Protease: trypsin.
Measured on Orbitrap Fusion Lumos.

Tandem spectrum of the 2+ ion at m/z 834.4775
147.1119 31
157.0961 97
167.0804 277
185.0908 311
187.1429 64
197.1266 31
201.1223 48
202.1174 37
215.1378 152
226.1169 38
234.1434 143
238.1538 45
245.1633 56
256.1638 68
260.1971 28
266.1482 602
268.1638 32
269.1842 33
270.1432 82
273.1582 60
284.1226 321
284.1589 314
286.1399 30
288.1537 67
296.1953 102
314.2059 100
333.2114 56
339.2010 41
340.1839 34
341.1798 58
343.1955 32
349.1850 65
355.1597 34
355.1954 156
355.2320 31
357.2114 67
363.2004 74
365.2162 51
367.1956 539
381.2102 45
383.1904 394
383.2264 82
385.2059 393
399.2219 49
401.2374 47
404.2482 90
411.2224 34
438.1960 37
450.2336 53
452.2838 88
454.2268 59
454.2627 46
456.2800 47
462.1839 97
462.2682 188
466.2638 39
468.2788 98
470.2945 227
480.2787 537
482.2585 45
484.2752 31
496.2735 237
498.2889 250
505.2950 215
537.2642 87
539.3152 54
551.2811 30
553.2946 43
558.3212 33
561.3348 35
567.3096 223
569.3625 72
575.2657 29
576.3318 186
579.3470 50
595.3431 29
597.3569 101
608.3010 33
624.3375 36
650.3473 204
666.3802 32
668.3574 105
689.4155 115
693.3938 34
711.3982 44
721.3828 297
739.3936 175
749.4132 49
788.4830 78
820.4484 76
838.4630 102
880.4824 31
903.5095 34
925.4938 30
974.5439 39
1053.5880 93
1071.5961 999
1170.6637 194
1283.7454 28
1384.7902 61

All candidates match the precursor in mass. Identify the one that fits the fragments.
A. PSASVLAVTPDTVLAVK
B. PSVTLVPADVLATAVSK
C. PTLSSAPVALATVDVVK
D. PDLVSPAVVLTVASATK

The answer is PSVTLVPADVLATAVSK, option B. The counts of b and y ions that match are 2 for A, 19 for B, 2 for C and 2 for D.

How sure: 99%
Interpreted peaks:
y1	147.1119
y2	234.1434
y3	333.2114
y4	404.2482
y5	505.2950
y6	576.3318
y7	689.4155
y8	788.4830
y9	903.5095
y10	974.5439
y11	1071.5961
y12	1170.6637
y13	1283.7454
y14	1384.7902
b2	185.0908
b3	284.1589
b4	385.2059
b5	498.2889
b6	597.3569
y6-H2O	558.3212
y11-H2O	1053.5880
b2-H2O	167.0804
b3-H2O	266.1482
b4-H2O	367.1956
b5-H2O	480.2787
b6-H2O	579.3470
a2	157.0961
a3	256.1638
a4	357.2114
a5	470.2945
a6	569.3625
internal TL-CO	187.1429
internal VP	197.1266
internal VT	201.1223
internal TL	215.1378
internal VPA	268.1638
internal SVT-H2O	270.1432
internal PAD	284.1226
internal ADV	286.1399
internal SVT	288.1537
internal VTL-H2O	296.1953
internal VTL	314.2059
internal ATAV	343.1955
internal VPAD	383.1904
internal ADVL	399.2219
internal SVTL	401.2374
internal PADVL	496.2735
internal PADVLA	567.3096